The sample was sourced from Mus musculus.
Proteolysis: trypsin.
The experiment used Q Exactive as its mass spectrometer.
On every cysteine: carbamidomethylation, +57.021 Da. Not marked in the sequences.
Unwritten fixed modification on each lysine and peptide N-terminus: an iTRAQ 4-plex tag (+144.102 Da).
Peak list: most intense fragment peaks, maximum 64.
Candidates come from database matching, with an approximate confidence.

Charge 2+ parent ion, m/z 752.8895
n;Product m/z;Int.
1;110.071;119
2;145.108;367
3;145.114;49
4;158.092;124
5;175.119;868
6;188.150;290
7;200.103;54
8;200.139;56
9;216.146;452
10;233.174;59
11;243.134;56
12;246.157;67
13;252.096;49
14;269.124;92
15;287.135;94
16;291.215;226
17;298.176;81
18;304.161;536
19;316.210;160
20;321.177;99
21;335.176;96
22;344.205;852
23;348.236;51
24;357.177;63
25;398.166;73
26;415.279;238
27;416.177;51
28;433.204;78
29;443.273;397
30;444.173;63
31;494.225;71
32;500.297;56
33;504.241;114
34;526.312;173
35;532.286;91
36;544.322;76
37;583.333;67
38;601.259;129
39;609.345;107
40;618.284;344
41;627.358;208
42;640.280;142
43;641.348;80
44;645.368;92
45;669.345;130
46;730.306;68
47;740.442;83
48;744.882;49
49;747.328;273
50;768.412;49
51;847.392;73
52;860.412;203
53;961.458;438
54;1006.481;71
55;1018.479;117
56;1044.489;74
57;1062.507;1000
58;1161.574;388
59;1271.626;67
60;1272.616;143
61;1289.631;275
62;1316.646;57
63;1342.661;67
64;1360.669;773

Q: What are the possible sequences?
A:
1. AQVTTIENAEER [99%]

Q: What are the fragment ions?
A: [(145.11, "tag ion"), (158.09, "y1-NH3+"), (175.12, "y1+"), (188.15, "a1+"), (216.15, "b1+"), (243.13, "internal IE"), (287.14, "y2-NH3+"), (304.16, "y2+"), (316.21, "a2+"), (344.21, "b2+"), (357.18, "internal IEN"), (415.28, "a3+"), (416.18, "y3-NH3+"), (433.20, "y3+"), (443.27, "b3+"), (444.17, "internal ENAE"), (504.24, "y4+"), (526.31, "b4-H2O+"), (544.32, "b4+"), (601.26, "y5-NH3+"), (618.28, "y5+"), (627.36, "b5-H2O+"), (645.37, "b5+"), (730.31, "y6-NH3+"), (740.44, "b6-H2O+"), (747.33, "y6+"), (860.41, "y7+"), (961.46, "y8+"), (1044.49, "y9-H2O+"), (1062.51, "y9+"), (1161.57, "y10+"), (1271.63, "y11-H2O+"), (1272.62, "y11-NH3+"), (1289.63, "y11+")]

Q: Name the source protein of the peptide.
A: Fibrous sheath-interacting protein 2 (Fsip2, A2ARZ3), residues 4682 to 4693.

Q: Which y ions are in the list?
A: y1, y2, y3, y4, y5, y6, y7, y8, y9, y10 and y11.

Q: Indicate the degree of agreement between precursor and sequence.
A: Calculation gives m/z 752.8898, hence an error of -0.4 ppm.